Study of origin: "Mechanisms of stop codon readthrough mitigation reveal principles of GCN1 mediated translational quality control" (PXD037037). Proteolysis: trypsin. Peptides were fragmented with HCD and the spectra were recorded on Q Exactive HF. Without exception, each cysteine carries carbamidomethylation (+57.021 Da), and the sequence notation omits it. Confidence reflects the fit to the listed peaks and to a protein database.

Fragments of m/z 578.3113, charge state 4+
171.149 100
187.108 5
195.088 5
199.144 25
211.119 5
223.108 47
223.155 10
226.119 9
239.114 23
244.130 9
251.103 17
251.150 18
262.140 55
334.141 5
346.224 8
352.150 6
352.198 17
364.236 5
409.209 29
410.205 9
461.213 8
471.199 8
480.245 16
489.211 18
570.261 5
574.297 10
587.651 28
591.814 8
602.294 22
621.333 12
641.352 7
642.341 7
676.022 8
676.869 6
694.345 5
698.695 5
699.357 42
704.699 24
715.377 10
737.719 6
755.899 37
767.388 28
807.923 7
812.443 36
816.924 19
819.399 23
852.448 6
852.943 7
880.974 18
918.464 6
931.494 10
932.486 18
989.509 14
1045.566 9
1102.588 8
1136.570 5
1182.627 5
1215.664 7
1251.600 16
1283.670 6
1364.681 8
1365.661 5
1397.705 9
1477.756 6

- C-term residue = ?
  That is lysine (K).

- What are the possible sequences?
  VVSYTHLLPTRYSVDVAFDK
Certainty: very strong

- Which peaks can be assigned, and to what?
  171.15 (a2), 187.11 (int. VS), 199.14 (b2), 211.12 (int. TH-CO), 223.11 (int. SY-CO), 223.16 (int. HL-CO), 239.11 (int. TH), 244.13 (y2-H2O), 251.10 (int. SY), 251.15 (int. HL), 262.14 (y2), 334.14 (int. AFD), 352.15 (int. SYT), 352.20 (int. THL), 364.24 (int. HLL), 409.21 (y3), 480.25 (y4), 489.21 (int. SYTH), 587.65 (y15+++), 621.33 (y16+++), 694.35 (y6), 699.36 (y12++), 704.70 (y18+++), 737.72 (y19+++), 755.90 (y13++), 812.44 (y14++), 880.97 (y15++), 931.49 (y16++), 1397.71 (y12)

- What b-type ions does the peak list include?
  b2.

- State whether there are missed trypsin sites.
  Uncut after R11; total 1.

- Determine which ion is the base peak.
  The peak at m/z 171.149 is the ion a2, which here means the first 2 residues (VV), charge 1+, minus CO.